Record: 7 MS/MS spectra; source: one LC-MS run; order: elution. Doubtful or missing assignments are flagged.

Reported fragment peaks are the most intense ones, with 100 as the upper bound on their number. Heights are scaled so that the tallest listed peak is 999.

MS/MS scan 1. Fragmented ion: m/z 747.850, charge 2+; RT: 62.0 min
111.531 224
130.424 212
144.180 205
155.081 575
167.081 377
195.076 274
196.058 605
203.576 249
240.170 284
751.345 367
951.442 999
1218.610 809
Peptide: EM[Oxidation]PGISISTSWDR (confidence 90%)
Modified residues: oxidation on M2
Calculated monoisotopic mass: 1493.6820 Da
Share of listed intensity explained: 53%
Bonds covered: 3 of 12
Taxon: Streptococcus pneumoniae
Stretches of unproven order: E1-M2, P3-I5, S6-I7, S8-R13
Annotation: 155.081 (int(PG)); 751.345 (y6); 951.442 (y8); 1218.610 (y11)

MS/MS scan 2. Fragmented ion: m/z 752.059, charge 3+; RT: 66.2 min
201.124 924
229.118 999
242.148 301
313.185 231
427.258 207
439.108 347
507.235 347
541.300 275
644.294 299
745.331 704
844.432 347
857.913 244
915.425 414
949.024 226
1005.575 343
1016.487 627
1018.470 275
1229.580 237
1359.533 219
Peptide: DLLQAIGGKENVTAVTHC[Carbamidomethyl]ATR (confidence 90%)
Modified residues: carbamidomethylation on C18
Calculated monoisotopic mass: 2253.1536 Da
Share of listed intensity explained: 53%
Bonds covered: 5 of 20
Taxon: Streptococcus pneumoniae
Stretches of unproven order: D1-L2, L3-A5, I6-V12, T13-T16, C18-R21
Annotation: 201.124 (a2); 229.118 (b2); 242.148 (int(LQ)); 313.185 (int(LQA)); 507.235 (y4); 541.300 (b5); 644.294 (y5); 1016.487 (y9)

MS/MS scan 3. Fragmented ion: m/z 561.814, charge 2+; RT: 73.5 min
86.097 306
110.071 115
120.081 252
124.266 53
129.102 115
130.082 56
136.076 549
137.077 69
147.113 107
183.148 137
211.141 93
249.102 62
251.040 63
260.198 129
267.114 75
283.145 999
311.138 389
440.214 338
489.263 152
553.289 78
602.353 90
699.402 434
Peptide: YFLPLGGDIK (confidence 99%)
Modified residues: none
Calculated monoisotopic mass: 1121.6121 Da
Share of listed intensity explained: 83%
Bonds covered: 6 of 9
Taxon: Streptococcus pneumoniae
Stretches of unproven order: Y1-F2, G6-D8
Annotation: 86.097 (immonium L/I); 120.081 (immonium F); 129.102 (y1-H2O); 136.076 (immonium Y); 147.113 (y1); 260.198 (y2); 283.145 (a2); 311.138 (b2); 440.214 (int(PLGGD)); 489.263 (y5); 602.353 (y6); 699.402 (y7)

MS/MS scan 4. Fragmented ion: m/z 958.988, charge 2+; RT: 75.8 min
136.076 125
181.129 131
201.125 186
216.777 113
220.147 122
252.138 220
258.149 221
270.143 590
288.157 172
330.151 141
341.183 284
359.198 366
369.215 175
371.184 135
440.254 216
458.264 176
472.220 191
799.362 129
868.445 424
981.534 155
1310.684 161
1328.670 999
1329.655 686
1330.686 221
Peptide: VTSVAMPSYIGSSLEFTK (confidence 90%)
Modified residues: none
Calculated monoisotopic mass: 1915.9601 Da
Share of listed intensity explained: 57%
Bonds covered: 6 of 17
Taxon: Streptococcus pneumoniae
Stretches of unproven order: V1-T2, V4-A5, P7-Y9, G11-K18
Annotation: 136.076 (immonium Y); 201.125 (b2); 258.149 (int(SVA)); 270.143 (b3-H2O); 288.157 (b3); 369.215 (b4-H2O); 440.254 (b5-H2O); 458.264 (b5); 868.445 (y8); 981.534 (y9); 1310.684 (y12-H2O); 1328.670 (y12)

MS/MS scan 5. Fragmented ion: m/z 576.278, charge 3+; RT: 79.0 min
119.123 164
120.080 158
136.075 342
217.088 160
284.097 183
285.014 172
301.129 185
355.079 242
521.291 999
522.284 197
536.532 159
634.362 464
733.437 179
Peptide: NWEGAGYTDVIGAFAR (confidence 90%)
Modified residues: none
Calculated monoisotopic mass: 1725.8111 Da
Share of listed intensity explained: 65%
Bonds covered: 4 of 15
Taxon: Streptococcus pneumoniae
Stretches of unproven order: N1-W2, E3-D9, G12-R16
Annotation: 120.080 (immonium F); 136.075 (immonium Y); 301.129 (b2); 521.291 (y5); 634.362 (y6); 733.437 (y7)

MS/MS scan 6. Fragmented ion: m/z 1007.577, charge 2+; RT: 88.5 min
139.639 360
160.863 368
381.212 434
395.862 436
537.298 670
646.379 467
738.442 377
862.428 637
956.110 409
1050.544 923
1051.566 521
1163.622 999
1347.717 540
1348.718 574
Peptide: VLNGLGIAILSTSEGLLTDK (confidence 90%)
Modified residues: none
Calculated monoisotopic mass: 2013.1358 Da
Share of listed intensity explained: 59%
Bonds covered: 5 of 19
Taxon: Streptococcus pneumoniae
Stretches of unproven order: V1-I7, S11-E14, G15-K20
Annotation: 537.298 (b6-NH3); 646.379 (y6); 738.442 (b8); 1050.544 (y10); 1163.622 (y11); 1347.717 (y13); 1348.718 (y13 M+1)

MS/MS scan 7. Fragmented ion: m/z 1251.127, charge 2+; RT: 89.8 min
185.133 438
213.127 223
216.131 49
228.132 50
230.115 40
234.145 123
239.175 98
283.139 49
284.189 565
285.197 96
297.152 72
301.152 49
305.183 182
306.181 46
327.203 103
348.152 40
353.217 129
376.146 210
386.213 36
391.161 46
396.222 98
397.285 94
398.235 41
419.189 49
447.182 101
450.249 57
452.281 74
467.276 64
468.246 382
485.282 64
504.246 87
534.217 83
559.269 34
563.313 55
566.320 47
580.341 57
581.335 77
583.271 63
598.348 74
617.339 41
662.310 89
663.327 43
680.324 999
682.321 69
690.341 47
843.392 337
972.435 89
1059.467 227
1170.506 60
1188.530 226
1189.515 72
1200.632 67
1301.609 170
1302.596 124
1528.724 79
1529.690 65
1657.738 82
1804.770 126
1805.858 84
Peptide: AIVLNSVFENIIESEYPDYASK (confidence 50%); or ALVLNSVFENIIESEYPDYASK (confidence 50%)
Annotation, assuming the first: 216.131 (y2-H2O); 234.145 (y2); 283.139 (int(NSV-H2O)); 301.152 (int(NSV)); 305.183 (y3); 327.203 (int(VLN)); 391.161 (int(FEN)); 397.285 (b4); 468.246 (y4); 504.246 (int(FENI)); 534.217 (int(PDYAS)); 580.341 (b6-H2O); 581.335 (b6-NH3); 583.271 (y5); 598.348 (b6); 662.310 (y6-H2O); 680.324 (y6); 843.392 (y7); 972.435 (y8); 1059.467 (y9); 1170.506 (y10-H2O); 1301.609 (y11); 1528.724 (y13); 1657.738 (y14)

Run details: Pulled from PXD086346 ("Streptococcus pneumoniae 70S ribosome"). Species of origin: Streptococcus pneumoniae TIGR4. The sample: strain: TIGR4; material: purified 70S ribosome; genotype: wild type; extract: in-gel trypsin digest, three gel slices. Digestion: trypsin. The peptides were measured on Q Exactive HF.